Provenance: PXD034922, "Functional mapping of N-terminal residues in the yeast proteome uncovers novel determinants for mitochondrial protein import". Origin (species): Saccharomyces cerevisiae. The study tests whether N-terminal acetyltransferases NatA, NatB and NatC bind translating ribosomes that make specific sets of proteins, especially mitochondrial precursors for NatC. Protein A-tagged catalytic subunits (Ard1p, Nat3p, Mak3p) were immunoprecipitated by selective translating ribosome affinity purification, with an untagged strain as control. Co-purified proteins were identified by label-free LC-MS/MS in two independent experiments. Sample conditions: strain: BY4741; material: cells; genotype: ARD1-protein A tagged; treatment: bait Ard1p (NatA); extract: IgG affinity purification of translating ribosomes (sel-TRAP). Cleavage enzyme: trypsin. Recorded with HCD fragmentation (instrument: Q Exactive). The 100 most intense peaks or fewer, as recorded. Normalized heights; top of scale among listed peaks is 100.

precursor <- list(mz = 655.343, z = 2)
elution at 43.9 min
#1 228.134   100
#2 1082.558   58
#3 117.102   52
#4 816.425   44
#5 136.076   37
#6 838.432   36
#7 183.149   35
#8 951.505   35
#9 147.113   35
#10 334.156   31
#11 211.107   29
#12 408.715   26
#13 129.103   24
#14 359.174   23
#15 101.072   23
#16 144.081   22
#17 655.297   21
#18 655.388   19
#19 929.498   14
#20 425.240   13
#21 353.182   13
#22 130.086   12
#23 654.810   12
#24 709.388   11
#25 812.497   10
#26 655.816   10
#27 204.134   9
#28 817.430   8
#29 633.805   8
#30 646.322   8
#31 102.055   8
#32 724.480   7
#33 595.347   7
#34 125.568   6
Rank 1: VQMIENSFTIK
Assignment confidence: 0.99
Other possibilities: none
PTMs: none; Formula: C58H96N14O18S; Theoretical neutral mass: 1308.6748 Da; Matched intensity: 50%; Protein's organism: Saccharomyces cerevisiae; Neutral mass: 1308.671 Da
Ion assignments:
* 101.07 = imm. Q
* 102.06 = imm. E
* 129.10 = y(1)-H2O+
* 130.09 = y(1)-NH3+
* 147.11 = y(1)+
* 211.11 = b(2)-NH3+
* 228.13 = b(2)+
* 359.17 = b(3)+
* 595.35 = y(5)+
* 709.39 = y(6)+
* 838.43 = y(7)+
* 951.51 = y(8)+
* 1082.56 = y(9)+